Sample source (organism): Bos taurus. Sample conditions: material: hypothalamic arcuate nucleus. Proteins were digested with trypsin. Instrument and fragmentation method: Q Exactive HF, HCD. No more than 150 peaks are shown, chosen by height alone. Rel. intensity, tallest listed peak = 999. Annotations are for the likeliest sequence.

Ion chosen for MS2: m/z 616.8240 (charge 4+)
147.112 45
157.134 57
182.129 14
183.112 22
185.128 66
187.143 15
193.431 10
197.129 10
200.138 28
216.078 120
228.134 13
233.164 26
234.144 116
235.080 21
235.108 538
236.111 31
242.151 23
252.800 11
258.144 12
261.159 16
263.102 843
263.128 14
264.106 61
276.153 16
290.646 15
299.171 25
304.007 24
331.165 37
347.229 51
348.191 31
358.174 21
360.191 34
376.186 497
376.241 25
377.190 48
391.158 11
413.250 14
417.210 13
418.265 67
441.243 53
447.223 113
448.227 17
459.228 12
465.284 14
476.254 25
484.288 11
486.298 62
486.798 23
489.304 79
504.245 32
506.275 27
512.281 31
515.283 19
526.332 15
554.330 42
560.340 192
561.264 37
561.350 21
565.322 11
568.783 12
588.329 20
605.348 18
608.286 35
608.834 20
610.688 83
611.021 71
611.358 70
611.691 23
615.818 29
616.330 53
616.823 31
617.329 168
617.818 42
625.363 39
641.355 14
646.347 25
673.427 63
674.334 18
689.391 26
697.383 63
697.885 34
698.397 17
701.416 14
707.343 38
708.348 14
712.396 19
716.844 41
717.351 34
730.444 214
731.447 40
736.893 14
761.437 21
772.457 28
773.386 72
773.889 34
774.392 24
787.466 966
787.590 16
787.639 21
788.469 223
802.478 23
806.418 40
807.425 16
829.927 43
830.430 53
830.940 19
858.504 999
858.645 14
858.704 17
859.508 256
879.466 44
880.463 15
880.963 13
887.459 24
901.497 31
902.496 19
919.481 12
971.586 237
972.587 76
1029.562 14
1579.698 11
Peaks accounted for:
m/z 773.386: y13++
m/z 830.430: y14++ isotope
m/z 147.112: y1+
m/z 879.466: y15++
m/z 829.927: y14++
m/z 716.844: y12++
m/z 806.418: b8+
m/z 707.343: b7+
m/z 717.351: y12++ isotope
m/z 773.889: y13++ isotope
m/z 616.823: parent++++
m/z 901.497: b9-H2O+
m/z 774.392: y13++ 2nd isotope
m/z 902.496: b9-H2O+ isotope
m/z 276.153: y2+
m/z 807.425: b8+ isotope
m/z 708.348: b7+ isotope
m/z 258.144: y2-H2O+
m/z 919.481: b9+
Peptide matches:
  AGHDQVVVLLSDIRDVNVEEEK 90%
Molecular formula: C105H174N30O38
Precursor error: +2.6 ppm
Intensity explained: 7%
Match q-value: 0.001
Observed mass: 2463.267 Da
Residues the ladder does not order: A1-V7, S11-E20
Further peaks fit a co-eluting peptide: DFLAGGIAAAISK [z=2] - y2+ 234.144, b2+ 263.102, y3+ 347.229, b3+ 376.186, y4+ 418.265, b4+ 447.223, y5+ 489.304, b5+ 504.245, y6+ 560.340, b6+ 561.264, y8+ 730.444, y9+ 787.466, y10+ 858.504, b10+ 887.459, y11+ 971.586